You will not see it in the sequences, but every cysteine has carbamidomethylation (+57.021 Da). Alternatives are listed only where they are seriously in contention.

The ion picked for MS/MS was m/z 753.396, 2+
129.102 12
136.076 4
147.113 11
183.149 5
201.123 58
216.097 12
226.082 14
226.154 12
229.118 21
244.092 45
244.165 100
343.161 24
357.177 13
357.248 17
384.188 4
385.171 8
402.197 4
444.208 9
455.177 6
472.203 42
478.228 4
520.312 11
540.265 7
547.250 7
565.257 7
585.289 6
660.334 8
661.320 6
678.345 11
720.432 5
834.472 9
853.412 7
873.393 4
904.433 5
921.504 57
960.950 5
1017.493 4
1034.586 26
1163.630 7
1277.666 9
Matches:
* DINEISNSIYIPK - confident
Modifications: none; Elemental formula: C67H108N16O23; Bonds covered: 11 of 12; Order taken from the database: D1-I2
Labelled peaks:
  147.113 y1
  244.165 y2
  357.248 y3
  520.312 y4
  720.432 y6
  834.472 y7
  921.504 y8
  1034.586 y9
  1163.630 y10
  1277.666 y11
  229.118 b2
  343.161 b3
  472.203 b4
  585.289 b5
  873.393 b8
  129.102 y1-H2O
  226.154 y2-H2O
  455.177 b4-NH3
  201.123 a2
  444.208 a4
  216.097 NE-CO internal
  226.082 NE-H2O internal
  244.092 NE internal
  357.177 INE internal
  402.197 ISNS internal
  478.228 NSIY internal
  136.076 Imm-Y

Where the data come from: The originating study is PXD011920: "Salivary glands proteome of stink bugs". Salivary glands of four mature females per species dissected, sonicated in extraction buffer, centrifuged; reduced, alkylated, 2D Clean-Up Kit, in-solution trypsin digestion; nanoLC-ESI Q Exactive Plus, positive mode. Sample details: material: salivary glands (mature females); extract: soluble protein, trypsin digest. Digestion: trypsin. Measurements were performed with Q Exactive Plus as the instrument.